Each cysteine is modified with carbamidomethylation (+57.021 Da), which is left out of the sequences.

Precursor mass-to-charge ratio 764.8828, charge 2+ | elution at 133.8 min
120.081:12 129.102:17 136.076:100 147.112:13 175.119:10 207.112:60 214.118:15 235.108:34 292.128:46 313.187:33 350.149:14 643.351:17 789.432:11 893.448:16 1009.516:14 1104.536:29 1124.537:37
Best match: YAGLDGYTIEEVAK, 0.90
Modified residues: none
Chemical formula: C69H105N15O24
Calculated mass: 1527.7457 Da
Explained intensity: 69%
Bonds covered: 6 of 13
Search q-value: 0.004
Stretches of unproven order: Y1-A2, G6-Y7, T8-A13
Peak identities: {"y1-18": 129.102, "Imm-Y": 136.076, "y1": 147.112, "a2": 207.112, "b2": 235.108, "b3": 292.128, "y7": 789.432, "y9": 1009.516, "y10": 1124.537}

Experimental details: Experimental condition: organism: Thalassiosira pseudonana; strain: CCMP1335; material: whole cells; treatment: zinc added (no cobalt); time: log phase; medium: EDTA-buffered trace metal seawater medium. The protease here was trypsin. MS/MS acquired on Q Exactive.